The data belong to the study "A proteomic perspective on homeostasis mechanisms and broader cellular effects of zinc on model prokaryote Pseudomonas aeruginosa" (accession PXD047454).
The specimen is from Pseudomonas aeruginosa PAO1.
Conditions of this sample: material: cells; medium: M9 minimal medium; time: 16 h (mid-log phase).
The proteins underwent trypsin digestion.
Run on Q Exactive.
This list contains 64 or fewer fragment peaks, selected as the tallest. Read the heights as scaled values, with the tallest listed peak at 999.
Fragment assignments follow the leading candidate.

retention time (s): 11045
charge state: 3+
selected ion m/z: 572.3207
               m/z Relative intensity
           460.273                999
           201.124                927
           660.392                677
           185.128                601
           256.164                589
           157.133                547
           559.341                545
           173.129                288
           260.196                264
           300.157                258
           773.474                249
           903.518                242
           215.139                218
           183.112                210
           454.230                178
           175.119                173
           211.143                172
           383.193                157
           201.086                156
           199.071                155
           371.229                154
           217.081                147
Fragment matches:
- 260.196: y2
- 460.273: y4
- 559.341: y5
- 660.392: y6
- 773.474: y7
- 185.128: b2
- 256.164: b3
- 371.229: y3-H2O
- 157.133: a2
- 173.129: int. TV-CO
- 183.112: int. TV-H2O
- 199.071: int. ES-H2O
- 201.086: int. AE
- 201.124: int. TV
- 215.139: int. LT
- 217.081: int. ES
- 300.157: int. VAE
Proposed sequence: LAALESEVELTVAEIK (90%)
Chemical formula: C76H131N17O27 | Theoretical neutral mass: 1713.9400 Da | Error: +0.1 ppm | Explained intensity: 88% | Bond coverage: 7 of 15 | Species: Pseudomonas aeruginosa | Observed mass: 1713.940 Da | Order taken from the database: L1-A2, L4-E9, A13-E14, I15-K16